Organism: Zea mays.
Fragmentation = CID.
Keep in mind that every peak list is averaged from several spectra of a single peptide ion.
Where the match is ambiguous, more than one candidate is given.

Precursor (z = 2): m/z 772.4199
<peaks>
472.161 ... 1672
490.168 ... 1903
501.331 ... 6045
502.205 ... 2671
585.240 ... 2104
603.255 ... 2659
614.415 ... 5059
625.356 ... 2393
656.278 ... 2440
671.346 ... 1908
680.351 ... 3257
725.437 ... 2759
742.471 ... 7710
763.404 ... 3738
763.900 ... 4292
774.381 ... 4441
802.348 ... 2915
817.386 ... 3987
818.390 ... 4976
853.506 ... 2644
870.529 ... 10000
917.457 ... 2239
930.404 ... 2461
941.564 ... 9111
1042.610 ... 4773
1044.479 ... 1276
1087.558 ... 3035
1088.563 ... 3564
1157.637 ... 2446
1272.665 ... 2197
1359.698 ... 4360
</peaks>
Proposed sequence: ALSDDTAQQIQLLK
Est. probability: 99%
Formula: C66H114N18O24
Calculated mass: 1542.8253 Da
Order not fixed by the main ion series: A1-L2, Q11-K14
Explained peaks: 501.331 [y4]; 502.205 [b5]; 585.240 [b6-H2O]; 603.255 [b6]; 614.415 [y5]; 656.278 [b7-H2O]; 671.346 [y12-H2O^2+]; 680.351 [y12^2+]; 742.471 [y6]; 763.404 [p-H2O^2+]; 763.900 [p-NH3^2+]; 802.348 [b8]; 853.506 [y7-NH3]; 870.529 [y7]; 930.404 [b9]; 941.564 [y8]; 1042.610 [y9]; 1157.637 [y10]; 1272.665 [y11]; 1359.698 [y12]